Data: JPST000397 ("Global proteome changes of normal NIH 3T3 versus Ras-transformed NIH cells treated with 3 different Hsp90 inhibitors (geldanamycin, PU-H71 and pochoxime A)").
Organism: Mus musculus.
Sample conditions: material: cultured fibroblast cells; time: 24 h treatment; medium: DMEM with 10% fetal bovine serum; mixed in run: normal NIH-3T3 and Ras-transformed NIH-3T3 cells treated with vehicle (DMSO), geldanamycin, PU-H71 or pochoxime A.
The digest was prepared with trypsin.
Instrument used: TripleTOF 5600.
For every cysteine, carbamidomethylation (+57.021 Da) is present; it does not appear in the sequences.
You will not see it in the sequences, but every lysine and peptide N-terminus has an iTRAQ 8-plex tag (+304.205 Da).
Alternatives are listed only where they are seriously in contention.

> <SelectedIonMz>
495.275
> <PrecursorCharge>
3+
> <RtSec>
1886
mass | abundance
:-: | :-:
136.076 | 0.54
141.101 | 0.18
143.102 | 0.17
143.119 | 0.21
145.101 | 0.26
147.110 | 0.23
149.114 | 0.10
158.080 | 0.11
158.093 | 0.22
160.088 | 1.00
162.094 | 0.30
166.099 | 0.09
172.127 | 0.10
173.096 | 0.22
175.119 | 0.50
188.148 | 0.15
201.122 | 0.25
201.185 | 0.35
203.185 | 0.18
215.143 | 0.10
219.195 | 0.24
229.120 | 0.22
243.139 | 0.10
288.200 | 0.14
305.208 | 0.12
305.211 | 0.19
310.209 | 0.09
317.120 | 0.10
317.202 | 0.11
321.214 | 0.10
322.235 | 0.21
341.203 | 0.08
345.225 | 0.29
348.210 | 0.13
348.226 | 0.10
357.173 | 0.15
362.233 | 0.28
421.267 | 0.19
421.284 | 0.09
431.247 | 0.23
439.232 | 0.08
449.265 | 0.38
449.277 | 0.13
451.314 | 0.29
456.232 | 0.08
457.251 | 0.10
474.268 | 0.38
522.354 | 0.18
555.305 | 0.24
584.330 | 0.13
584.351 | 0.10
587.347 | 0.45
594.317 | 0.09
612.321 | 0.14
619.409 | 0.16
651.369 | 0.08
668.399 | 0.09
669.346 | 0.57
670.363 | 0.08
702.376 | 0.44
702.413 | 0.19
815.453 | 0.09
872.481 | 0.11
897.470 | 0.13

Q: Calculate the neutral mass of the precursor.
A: 1482.803 Da, calculated as (m/z − 1.00728) × 3.

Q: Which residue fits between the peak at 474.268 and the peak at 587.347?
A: They sit 113.079 apart, and that matches leucine or isoleucine (L/I) (residue mass 113.084).

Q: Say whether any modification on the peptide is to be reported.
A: No reportable modification.

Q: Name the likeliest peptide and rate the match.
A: GSYGLDLEAVR (probable, 90%)

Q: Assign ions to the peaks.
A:
| m/z | ion |
|---|---|
| 669.346 | b4 |
| 136.076 | immonium Y |
| 175.119 | y1 |
| 587.347 | y5 |
| 702.376 | y6 |
| 474.268 | y4 |
| 449.265 | b2 |
| 345.225 | y3 |
| 362.233 | b1 |
| 431.247 | b2-H2O |
| 229.120 | y4-NH3²⁺ |
| 158.093 | y1-NH3 |
| 305.211 | cleaved tag |
| 421.267 | a2 |
| 612.321 | b3 |
| 584.330 | a3 |
| 897.470 | b6 |
| 872.481 | y8 |
| 594.317 | b3-H2O |
| 815.453 | y7 |